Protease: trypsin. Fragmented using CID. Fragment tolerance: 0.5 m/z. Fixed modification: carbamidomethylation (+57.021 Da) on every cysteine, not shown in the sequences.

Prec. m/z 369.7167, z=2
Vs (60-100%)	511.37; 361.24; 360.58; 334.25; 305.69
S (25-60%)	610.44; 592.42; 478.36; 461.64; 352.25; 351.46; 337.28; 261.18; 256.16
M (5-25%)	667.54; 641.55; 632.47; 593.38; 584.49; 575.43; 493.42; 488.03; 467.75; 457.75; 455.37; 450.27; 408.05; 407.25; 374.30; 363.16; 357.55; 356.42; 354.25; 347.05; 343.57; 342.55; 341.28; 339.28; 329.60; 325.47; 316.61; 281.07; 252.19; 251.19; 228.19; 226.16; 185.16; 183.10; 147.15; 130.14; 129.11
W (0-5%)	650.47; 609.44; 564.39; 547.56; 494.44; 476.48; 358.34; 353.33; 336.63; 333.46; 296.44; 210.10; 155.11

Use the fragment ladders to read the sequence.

Precursor neutral mass is 737.419 Da (m/z 369.7167, charge state 2+).

y ladder as read from the C-terminus, with water plus a proton (19.018) as the base:
y1 147.15: +128.13 = K/Q
y2 261.18: +114.03 = N
y3 374.30: +113.12 = L/I
y4 511.37: +137.07 = H
y5 610.44: +99.07 = V
y6 667.54: +57.10 = G
Difference between MH+ and the last y ion: 70.89 = A

b ions: N-terminus first, starting mass one proton (1.007):
b 129.11: +128.10 = a gap (could be K/Q, or A + G, in either order)
b 228.19: +99.08 = V
b 478.36: +250.17 = a gap (could be H + L/I, or S + Y, in either order)
b 592.42: +114.06 = N
(MH+ - H2O) less the final b ion: 128.00 = K/Q

Peptide matched to the spectrum: AGVHLNK, computed mass 737.418 Da. Caveat: nothing in these steps tells L from I or K from Q.

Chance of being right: 99%
Peak labels: [(129.11, "b2"), (147.15, "y1"), (210.10, "b3-18"), (228.19, "b3"), (256.16, "y4^2"), (261.18, "y2"), (305.69, "y5^2"), (334.25, "y6^2"), (337.28, "a4"), (360.58, "precursor-18^2"), (374.30, "y3"), (478.36, "b5"), (511.37, "y4"), (564.39, "a6"), (575.43, "b6-17"), (592.42, "b6"), (610.44, "y5"), (650.47, "y6-17"), (667.54, "y6")]